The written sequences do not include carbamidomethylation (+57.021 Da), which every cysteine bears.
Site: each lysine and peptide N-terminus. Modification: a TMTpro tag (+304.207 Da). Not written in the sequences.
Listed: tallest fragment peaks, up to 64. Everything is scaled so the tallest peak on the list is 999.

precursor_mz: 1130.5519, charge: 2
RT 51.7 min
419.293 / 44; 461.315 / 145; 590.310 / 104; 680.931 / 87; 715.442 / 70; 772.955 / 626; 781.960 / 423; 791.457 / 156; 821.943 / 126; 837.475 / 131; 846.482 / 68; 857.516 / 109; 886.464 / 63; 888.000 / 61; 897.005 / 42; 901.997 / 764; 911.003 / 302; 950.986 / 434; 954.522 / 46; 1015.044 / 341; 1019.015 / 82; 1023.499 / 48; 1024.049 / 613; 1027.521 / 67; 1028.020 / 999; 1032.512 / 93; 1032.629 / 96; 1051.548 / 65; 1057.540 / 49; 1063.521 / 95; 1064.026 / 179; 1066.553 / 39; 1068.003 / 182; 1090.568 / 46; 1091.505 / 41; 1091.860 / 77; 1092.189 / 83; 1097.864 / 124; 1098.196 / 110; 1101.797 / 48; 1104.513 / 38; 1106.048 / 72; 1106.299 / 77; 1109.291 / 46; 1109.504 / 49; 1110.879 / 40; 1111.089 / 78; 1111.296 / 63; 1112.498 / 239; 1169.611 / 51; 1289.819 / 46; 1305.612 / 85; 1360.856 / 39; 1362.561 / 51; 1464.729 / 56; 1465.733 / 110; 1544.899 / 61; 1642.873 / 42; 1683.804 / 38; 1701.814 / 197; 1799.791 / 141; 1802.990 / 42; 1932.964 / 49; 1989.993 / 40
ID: RPGLEKAS(ph)DEEPED (99%)
Monoisotopic mass: 2259.0917 Da
Mass error: -1.1 ppm
Intensity explained: 41%
Protein match: DIS3-like exonuclease 2 (Dis3l2, Q8CI75)
Precursor neutral mass: 2259.089 Da
Stretches of unproven order: P2-E5, S8-D9, P12-E13
Matched peaks: [(1799.791, "y13"), (461.315, "b1"), (857.516, "b5"), (1289.819, "b6"), (1360.856, "b7"), (680.931, "b7²⁺"), (1642.873, "b9"), (821.943, "b9²⁺"), (886.464, "b10²⁺"), (950.986, "b11²⁺"), (1064.026, "b13²⁺"), (1305.612, "y9-H3PO4"), (1701.814, "y13-H3PO4"), (715.442, "b8-H3PO4²⁺"), (1544.899, "b9-H3PO4"), (772.955, "b9-H3PO4²⁺"), (837.475, "b10-H3PO4²⁺"), (1802.990, "b11-H3PO4"), (901.997, "b11-H3PO4²⁺"), (1015.044, "b13-H3PO4²⁺")]

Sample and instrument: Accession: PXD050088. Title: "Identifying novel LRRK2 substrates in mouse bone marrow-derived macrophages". Origin (species): Mus musculus. Conditions of this sample: material: bone marrow-derived macrophages. Protein digestion was performed with trypsin. The measurements used Orbitrap Eclipse as the mass spectrometer and CID for fragmentation.